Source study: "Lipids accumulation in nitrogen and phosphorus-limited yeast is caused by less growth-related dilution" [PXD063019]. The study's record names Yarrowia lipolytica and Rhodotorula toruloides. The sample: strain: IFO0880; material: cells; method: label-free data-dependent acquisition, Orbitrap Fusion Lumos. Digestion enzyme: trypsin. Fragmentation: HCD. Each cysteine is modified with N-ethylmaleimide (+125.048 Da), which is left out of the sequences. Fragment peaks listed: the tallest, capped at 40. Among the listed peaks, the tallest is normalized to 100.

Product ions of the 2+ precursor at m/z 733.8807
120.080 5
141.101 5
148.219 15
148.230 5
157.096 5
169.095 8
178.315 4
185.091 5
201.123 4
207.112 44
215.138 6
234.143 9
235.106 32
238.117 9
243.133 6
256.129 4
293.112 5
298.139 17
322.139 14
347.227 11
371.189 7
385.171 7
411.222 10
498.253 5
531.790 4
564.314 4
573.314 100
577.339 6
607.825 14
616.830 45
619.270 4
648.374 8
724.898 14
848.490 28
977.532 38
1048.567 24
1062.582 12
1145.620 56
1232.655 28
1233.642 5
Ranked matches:
1. SFSPAEISAMVLSK | 0.99
PTMs: none
Precursor error: -1.2 ppm
Bond coverage: 9 of 13
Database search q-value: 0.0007
Measured neutral mass: 1465.747 Da
Marked peaks:
* 120.08 = immonium F
* 141.10 = internal-PA-CO
* 157.10 = internal-SP-CO
* 169.10 = internal-PA
* 185.09 = internal-SP
* 201.12 = internal-IS
* 207.11 = a2+
* 215.14 = internal-EI-CO
* 234.14 = y2+
* 235.11 = b2+
* 238.12 = internal-SPA-H2O
* 243.13 = internal-EI
* 256.13 = internal-SPA
* 298.14 = internal-PAE
* 322.14 = b3+
* 347.23 = y3+
* 385.17 = internal-SPAE
* 411.22 = internal-PAEI
* 498.25 = internal-PAEIS
* 564.31 = y11-H2O++
* 573.31 = y11++
* 577.34 = y5+
* 607.83 = y12-H2O++
* 616.83 = y12++
* 619.27 = b6+
* 648.37 = y6+
* 848.49 = y8+
* 977.53 = y9+
* 1048.57 = y10+
* 1145.62 = y11+
* 1232.66 = y12+